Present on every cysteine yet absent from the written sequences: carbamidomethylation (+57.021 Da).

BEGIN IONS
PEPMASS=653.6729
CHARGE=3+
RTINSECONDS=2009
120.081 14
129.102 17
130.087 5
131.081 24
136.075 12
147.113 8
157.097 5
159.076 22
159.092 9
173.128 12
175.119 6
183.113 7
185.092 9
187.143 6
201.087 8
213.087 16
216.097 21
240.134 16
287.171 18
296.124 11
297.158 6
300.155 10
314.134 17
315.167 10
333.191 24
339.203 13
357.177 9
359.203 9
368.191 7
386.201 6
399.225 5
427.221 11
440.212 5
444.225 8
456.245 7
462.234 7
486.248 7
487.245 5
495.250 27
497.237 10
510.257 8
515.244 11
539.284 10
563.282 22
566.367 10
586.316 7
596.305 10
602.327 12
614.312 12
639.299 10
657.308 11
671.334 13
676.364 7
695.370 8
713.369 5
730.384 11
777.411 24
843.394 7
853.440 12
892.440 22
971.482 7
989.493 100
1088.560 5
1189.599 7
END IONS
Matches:
1. SAGVAEVGVTVPDTITEWK (prob. 0.99)
PTMs: none
Molecular formula: C87H139N21O30
Calculated mass: 1957.9997 Da
Error: -1.4 ppm
Share of listed intensity explained: 75%
Cleavages seen: 17 of 18
Source protein: Alpha-2-macroglobulin (A2M, P01023)
Residues: 748-766
Taxon: Homo sapiens
Precursor neutral mass: 1957.997 Da
Specificity: one end was not made by the enzyme
Order not shown by the fragments: S1-A2
Peak identities:
129.102  y1-H2O
130.087  y1-NH3
131.081  a2
147.113  y1
157.097  internal GV
159.076  b2
159.092  immonium W
185.092  internal PD-CO
201.087  internal AE
213.087  internal PD
216.097  b3
287.171  a4
296.124  internal PDT-H2O
297.158  b4-H2O
300.155  internal VAE
314.134  internal PDT
315.167  b4
333.191  y2
357.177  internal GVAE
368.191  b5-H2O
386.201  b5
399.225  internal VAEV
444.225  y3-H2O
462.234  y3
486.248  y8-H2O^2+
495.250  y8^2+
497.237  b6-H2O
515.244  b6
563.282  y4
586.316  a7
596.305  b7-H2O
614.312  b7
657.308  internal PDTITE
671.334  b8
676.364  y5
777.411  y6
853.440  b10-H2O
892.440  y7
971.482  y8-H2O
989.493  y8
1088.560  y9
1189.599  y10

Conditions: Sampled organism(s): Homo sapiens. Digestion of the proteins employed trypsin. For these measurements the instrument was Q Exactive HF and fragmentation was done by HCD.